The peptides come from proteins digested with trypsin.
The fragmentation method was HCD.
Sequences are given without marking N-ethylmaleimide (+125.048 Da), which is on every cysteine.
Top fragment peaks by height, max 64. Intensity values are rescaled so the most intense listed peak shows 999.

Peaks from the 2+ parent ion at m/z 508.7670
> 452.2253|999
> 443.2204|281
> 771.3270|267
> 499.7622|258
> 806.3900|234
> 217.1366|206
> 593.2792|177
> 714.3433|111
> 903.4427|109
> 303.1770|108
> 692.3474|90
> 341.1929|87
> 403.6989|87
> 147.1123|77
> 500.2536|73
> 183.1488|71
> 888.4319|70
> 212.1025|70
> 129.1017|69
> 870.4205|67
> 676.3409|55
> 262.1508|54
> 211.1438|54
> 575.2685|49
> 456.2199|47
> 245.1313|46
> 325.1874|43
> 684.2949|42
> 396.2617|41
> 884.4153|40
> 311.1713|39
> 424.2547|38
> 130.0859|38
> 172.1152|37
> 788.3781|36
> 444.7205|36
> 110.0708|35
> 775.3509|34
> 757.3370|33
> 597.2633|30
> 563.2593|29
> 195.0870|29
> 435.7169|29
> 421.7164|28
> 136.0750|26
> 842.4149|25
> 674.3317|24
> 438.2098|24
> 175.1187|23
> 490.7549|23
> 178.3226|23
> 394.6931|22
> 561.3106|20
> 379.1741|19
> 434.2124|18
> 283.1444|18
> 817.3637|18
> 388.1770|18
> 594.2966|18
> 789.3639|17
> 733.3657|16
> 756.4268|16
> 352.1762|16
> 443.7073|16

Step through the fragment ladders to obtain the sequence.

The precursor has m/z 508.7670 and charge 2+, which gives a neutral mass of 1015.519 Da.

y series read C-terminus first; origin at water plus a proton (19.018):
y1 147.1123: +128.0945 = K
y3 341.1929: +194.0806 = possibly G + H (order not shown)
y4 456.2199: +115.0270 = D
y5 593.2792: +137.0593 = H
y6 692.3474: +99.0682 = V
y7 806.3900: +114.0426 = N
y8 903.4427: +97.0527 = P
The whole peptide (MH+) lies 113.08 above the last y ion, matching L/I

Beginning at a proton (1.007), read the b ions from the N-terminus:
b2 211.1438: +210.1365 = possibly L/I + P (order not shown)
b3 325.1874: +114.0436 = N
b4 424.2547: +99.0673 = V
b5 561.3106: +137.0559 = H
b6 676.3409: +115.0303 = D
b7 733.3657: +57.0248 = G
b8 870.4205: +137.0548 = H
Whole peptide (MH+, less water) minus the last b ion: 128.10 = K

The peptide matched here is LPNVHDGHK; its mass is calculated as 1015.520 Da. The ladders do not distinguish L from I.

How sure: very strong, 99%
Fragment annotation:
mz,ion
147.1123,y1
341.1929,y3
456.2199,y4
593.2792,y5
692.3474,y6
806.3900,y7
403.6989,y7++
903.4427,y8
452.2253,y8++
211.1438,b2
325.1874,b3
424.2547,b4
561.3106,b5
676.3409,b6
733.3657,b7
870.4205,b8
435.7169,b8++
129.1017,y1-H2O
130.0859,y1-NH3
438.2098,y4-H2O
575.2685,y5-H2O
674.3317,y6-H2O
788.3781,y7-H2O
789.3639,y7-NH3
394.6931,y7-H2O++
443.2204,y8-H2O++
443.7073,y8-NH3++
183.1488,a2
396.2617,a4
499.7622,p-H2O++
500.2536,p-NH3++
195.0870,int(GH)
212.1025,int(PN)
311.1713,int(PNV)
563.2593,int(PNVHD)
110.0708,H immonium